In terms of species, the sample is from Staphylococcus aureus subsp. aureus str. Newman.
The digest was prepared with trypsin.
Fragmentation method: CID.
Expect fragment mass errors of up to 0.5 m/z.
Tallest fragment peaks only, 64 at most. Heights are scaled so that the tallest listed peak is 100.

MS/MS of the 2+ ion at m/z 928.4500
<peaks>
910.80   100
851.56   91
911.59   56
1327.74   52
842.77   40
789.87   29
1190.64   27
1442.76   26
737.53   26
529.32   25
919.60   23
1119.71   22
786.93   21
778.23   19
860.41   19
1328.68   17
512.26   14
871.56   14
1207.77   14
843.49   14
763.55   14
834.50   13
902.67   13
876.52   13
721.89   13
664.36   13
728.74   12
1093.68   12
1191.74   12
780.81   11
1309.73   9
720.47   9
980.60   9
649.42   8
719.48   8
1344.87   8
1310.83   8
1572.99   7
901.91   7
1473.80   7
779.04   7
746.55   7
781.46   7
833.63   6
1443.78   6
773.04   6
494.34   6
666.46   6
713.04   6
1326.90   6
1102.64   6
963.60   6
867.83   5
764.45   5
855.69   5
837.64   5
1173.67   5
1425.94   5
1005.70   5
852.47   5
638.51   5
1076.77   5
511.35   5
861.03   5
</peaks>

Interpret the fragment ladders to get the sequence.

At charge 2+, a precursor m/z of 928.4500 gives a neutral mass of 1854.885 Da.

Beginning at water plus a proton (19.018), read the y ions from the C-terminus:
y ion 763.55: +744.53 = a gap that this step does not resolve
y ion 876.52: +112.97 = L/I
y ion 1005.70: +129.18 = E
y ion 1119.71: +114.01 = N
y ion 1190.64: +70.93 = A
y ion 1327.74: +137.10 = H
y ion 1442.76: +115.02 = D
Step from the last y ion to MH+: 413.13 = a gap that this step does not resolve

Start at 1.007 (a proton) and follow the b series from the N-terminus:
b ion 529.32: +528.31 = a gap that this step does not resolve
b ion 666.46: +137.14 = H
b ion 737.53: +71.07 = A
b ion 851.56: +114.03 = N
b ion 980.60: +129.04 = E
b ion 1093.68: +113.08 = L/I
b ion 1207.77: +114.09 = N
b ion 1344.87: +137.10 = H
b ion 1473.80: +128.93 = E
b ion 1572.99: +99.19 = V
Between the last b ion and the whole peptide (MH+ - H2O): 264.89 = a gap that fits H + K/Q (order open)

Together the steps give {413.13}DHANELNHEV{264.89}, with each open stretch written as its mass. L stands for leucine or isoleucine, which have the same mass.

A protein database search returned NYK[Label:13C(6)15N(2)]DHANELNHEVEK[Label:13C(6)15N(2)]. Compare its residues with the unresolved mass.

NYK[Label:13C(6)15N(2)] weighs 413.215, for the gap of 413.13.
EK[Label:13C(6)15N(2)] weighs 265.152, for the gap of 264.89.
The peptide's calculated mass is 1854.883 Da.

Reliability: near certain, 99%
Annotated peaks: b4-H2O (511.35), y4 or b4-NH3 (512.26), b4 (529.32), a5 (638.51), y5 or b5-NH3 (649.42), b5 (666.46), b6-H2O (719.48), b6-NH3 (720.47), y12²⁺ (721.89), b6 (737.53), y6-NH3 (746.55), y6 (763.55), y6 M+1 (764.45), b13²⁺ (786.93), y13²⁺ (789.87), b7-H2O (833.63), b7-NH3 (834.50), b7 (851.56), b7 M+1 (852.47), y14²⁺ (871.56), y7 (876.52), precursor-H2O²⁺ (919.60), b8-NH3 (963.60), b8 (980.60), y8 (1005.70), b9-NH3 (1076.77), b9 (1093.68), y9-NH3 (1102.64), y9 (1119.71), y10-NH3 (1173.67), y10 (1190.64), y10 M+1 (1191.74), b10 (1207.77), y11-H2O (1309.73), y11 (1327.74), y11 M+1 (1328.68), b11 (1344.87), y12 (1442.76), y12 M+1 (1443.78), b12 (1473.80), b13 (1572.99)